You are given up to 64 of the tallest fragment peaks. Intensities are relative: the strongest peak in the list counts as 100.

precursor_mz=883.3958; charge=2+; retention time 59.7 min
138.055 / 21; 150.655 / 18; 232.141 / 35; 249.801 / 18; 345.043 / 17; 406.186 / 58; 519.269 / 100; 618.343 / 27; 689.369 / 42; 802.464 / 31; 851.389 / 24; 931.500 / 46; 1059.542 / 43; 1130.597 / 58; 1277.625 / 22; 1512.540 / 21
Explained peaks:
232.141,y2
406.186,y3
519.269,y4
618.343,y5
689.369,y6
802.464,y7
931.500,y8
1059.542,y9
1130.597,y10
1277.625,y11
Rank 1: DGDNSM(ox)AQELAVLC(pam)GR, 99%
Chemical formula: C69H116N22O28S2
Precursor error: -0.0 ppm
Intensity explained: 79%
Backbone bonds with an ion: 10 of 15
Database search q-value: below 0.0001
From protein: Cubilin (CUBN, F1MKV7)
Protein positions: 2038-2053
Residues whose order the peaks leave open: D1-S5, G15-R16

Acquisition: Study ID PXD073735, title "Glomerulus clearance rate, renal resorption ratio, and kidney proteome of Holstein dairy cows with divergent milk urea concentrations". This sample is of Bos taurus origin. Sample conditions: strain: German Holstein; material: kidney cortex and medulla; medium: total mixed ration, 15% crude protein. Peptides were generated by digestion with trypsin. Instrument: Q Exactive HF.